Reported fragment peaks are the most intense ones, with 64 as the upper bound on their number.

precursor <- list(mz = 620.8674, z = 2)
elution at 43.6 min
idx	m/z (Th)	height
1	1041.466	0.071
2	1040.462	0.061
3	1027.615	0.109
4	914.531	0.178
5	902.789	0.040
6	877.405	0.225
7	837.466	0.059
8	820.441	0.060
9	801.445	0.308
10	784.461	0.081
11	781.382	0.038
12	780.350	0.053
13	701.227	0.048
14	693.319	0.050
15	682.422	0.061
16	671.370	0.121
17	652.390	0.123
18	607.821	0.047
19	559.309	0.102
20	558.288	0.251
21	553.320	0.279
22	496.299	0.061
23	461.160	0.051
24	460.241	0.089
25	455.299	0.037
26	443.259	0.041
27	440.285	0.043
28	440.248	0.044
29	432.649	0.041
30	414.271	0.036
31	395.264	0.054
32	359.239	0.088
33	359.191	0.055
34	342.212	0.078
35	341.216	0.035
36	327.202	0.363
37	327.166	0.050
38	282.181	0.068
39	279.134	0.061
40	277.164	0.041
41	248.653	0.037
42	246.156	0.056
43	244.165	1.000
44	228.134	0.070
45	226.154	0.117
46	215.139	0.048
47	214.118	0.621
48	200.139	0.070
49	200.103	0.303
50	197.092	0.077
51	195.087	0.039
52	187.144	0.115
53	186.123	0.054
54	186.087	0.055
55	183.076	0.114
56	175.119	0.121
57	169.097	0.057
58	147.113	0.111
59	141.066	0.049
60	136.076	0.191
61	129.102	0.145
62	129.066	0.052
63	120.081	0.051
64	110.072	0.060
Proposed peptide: VNLIK[+114.0429]VTDPK
Probability correct: 0.99
Other contenders: none found
Share of listed intensity explained: 55%; Bonds covered: 8 of 9; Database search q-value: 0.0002; Species: Phaffia rhodozyma; Measured neutral mass: 1239.720 Da; Order not fixed by the main ion series: V1-N2
Peak assignments: y1-H2O at 129.102 | y1 at 147.113 | a2 at 186.123 | b2-NH3 at 197.092 | int. NL-CO at 200.139 | b2 at 214.118 | y2-H2O at 226.154 | int. NL at 228.134 | y2 at 244.165 | b3 at 327.202 | int. NLI at 341.216 | int. K[+114.0429]V at 342.212 | y3 at 359.191 | b4 at 440.285 | int. K[+114.0429]VT at 443.259 | int. IK[+114.0429]V at 455.299 | y4 at 460.241 | int. K[+114.0429]VTD at 558.288 | y5 at 559.309 | b5 at 682.422 | y6 at 801.445 | y7 at 914.531 | y8 at 1027.615

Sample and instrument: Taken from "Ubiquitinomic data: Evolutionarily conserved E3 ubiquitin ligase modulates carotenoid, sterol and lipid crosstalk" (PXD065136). The sample comes from Phaffia rhodozyma. Sample details: strain: CBS 6938; material: cells; time: 12 h culture; extract: K-ε-GG ubiquitin remnant peptide enrichment. Digest: trypsin. Instrument used: Q Exactive HF-X. Fragmentation used: HCD.